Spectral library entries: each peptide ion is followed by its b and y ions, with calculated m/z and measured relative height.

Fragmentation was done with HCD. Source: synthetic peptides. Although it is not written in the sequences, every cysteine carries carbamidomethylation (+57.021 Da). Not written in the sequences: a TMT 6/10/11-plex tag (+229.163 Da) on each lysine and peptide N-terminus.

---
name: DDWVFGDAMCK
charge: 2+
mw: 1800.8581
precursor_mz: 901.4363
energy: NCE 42
m_z: [345.197,376.276,460.224,536.306,646.303,667.347,738.384,745.372,853.411,910.432,949.462,1057.501,1064.489,1135.526,1156.569]
y: [24,23,100,13,29,7,13,14,2,5,1,7,10,2,2]
label: ["b1","y1","b2","y2","b3","y3","y4","b4","y5","y6","b6","y7","b7","b8","y8"]

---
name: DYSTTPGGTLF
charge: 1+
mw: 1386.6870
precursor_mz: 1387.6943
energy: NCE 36
m_z: [166.086,279.170,345.197,508.260,591.314,595.292,692.361,696.340,797.388,894.441,951.462,1008.484,1109.531,1222.615]
y: [1,3,100,63,17,96,2,90,52,1,10,11,6,2]
label: ["y1","y2","b1","b2","y6","b3","y7","b4","b5","b6","b7","b8","b9","b10"]

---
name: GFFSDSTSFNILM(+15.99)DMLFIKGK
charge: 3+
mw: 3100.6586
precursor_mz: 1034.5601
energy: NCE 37
m_z: [287.192,376.276,395.781,433.297,434.260,452.323,525.857,581.328,647.920,668.361,705.433,778.951,783.387,790.555,835.493,870.419,903.639,971.467,1050.708,1058.499,1163.792,1205.568,1294.832,1319.611,1409.859,1432.695,1545.779,1556.894]
y: [21,31,13,61,28,15,27,27,40,19,12,2,100,66,3,30,43,38,61,56,30,32,16,85,22,31,11,3]
label: ["b1","y1","y3^2","y2","b2","y4^2","y5^2","b3","y7^2","b4","y8^2","y9^2","b5","y3","y10^2","b6","y4","b7","y5","b8","y6","b9","y7","b10","y8","b11","b12","y9"]

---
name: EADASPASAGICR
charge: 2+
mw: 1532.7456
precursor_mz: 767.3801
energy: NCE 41
m_z: [175.119,335.150,359.213,430.250,448.234,505.255,545.277,576.292,616.314,663.324,703.346,734.361,800.399,831.414,871.436,918.446,958.468,989.483,1029.505,1086.526,1104.510,1175.547,1199.611]
y: [43,11,54,17,3,11,100,11,35,10,68,5,3,31,12,15,9,74,6,18,10,19,1]
label: ["y1","y2","b1","b2","y3","y4","b3","y5","b4","y6","b5","y7","b6","y8","b7","y9","b8","y10","b9","b10","y11","y12","b11"]

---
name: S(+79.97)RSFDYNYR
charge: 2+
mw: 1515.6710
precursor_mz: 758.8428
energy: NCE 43
m_z: [175.119,338.182,452.225,615.289,730.315,877.384,964.416]
y: [73,14,9,100,10,9,17]
label: ["y1","y2","y3","y4","y5","y6","y7"]

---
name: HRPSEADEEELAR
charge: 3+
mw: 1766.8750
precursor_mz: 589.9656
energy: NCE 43
m_z: [175.119,184.118,246.156,262.169,354.211,359.240,367.229,418.732,454.251,488.283,511.764,523.330,576.286,617.325,640.807,701.334,705.328,746.368,761.870,797.389,861.395,932.432,1022.522,1061.475,1148.507,1151.564,1245.559,1280.607,1409.649]
y: [93,4,13,10,4,40,20,15,7,31,100,7,45,32,68,7,58,52,6,7,25,23,8,7,7,3,39,4,4]
label: ["y1","b1^2","y2","b2^2","b4^2","y3","b1","b5^2","b6^2","y4","b7^2","b2","b8^2","y5","b9^2","y12^2","b10^2","y6","b11^2","b12^2","y7","y8","b7","y9","y10","b8","y11","b9","b10"]

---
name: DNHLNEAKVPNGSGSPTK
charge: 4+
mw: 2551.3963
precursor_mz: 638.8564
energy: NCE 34
m_z: [287.692,298.653,331.208,345.197,355.195,376.276,412.217,459.240,460.926,476.738,477.323,493.949,512.256,526.300,537.293,564.314,574.376,583.321,596.299,612.332,631.339,660.350,661.408,690.885,709.383,718.430,740.420,765.456,800.975,805.462,823.426,845.967,862.483,865.496,874.478,917.994,922.518,946.505,952.469,976.526,990.021,1023.506,1073.579,1172.647]
y: [57,55,3,19,21,34,33,23,49,25,44,42,11,1,7,6,100,6,60,10,6,4,9,46,9,19,43,8,14,4,4,5,7,9,3,4,19,4,2,8,5,2,19,2]
label: ["y3^2","b3^2","y4^2","b1","b4^2","y1","b5^2","b2","b8^3","b6^2","y2","b9^3","b7^2","b10^3","y9^2","b11^3","y3","b12^3","b3","b13^3","b14^3","b15^3","y4","b8^2","b4","y5","b9^2","y11^2","y12^2","y6","b5","b11^2","y7","y13^2","b12^2","b13^2","y14^2","b14^2","b6","y8","b15^2","b7","y9","y10"]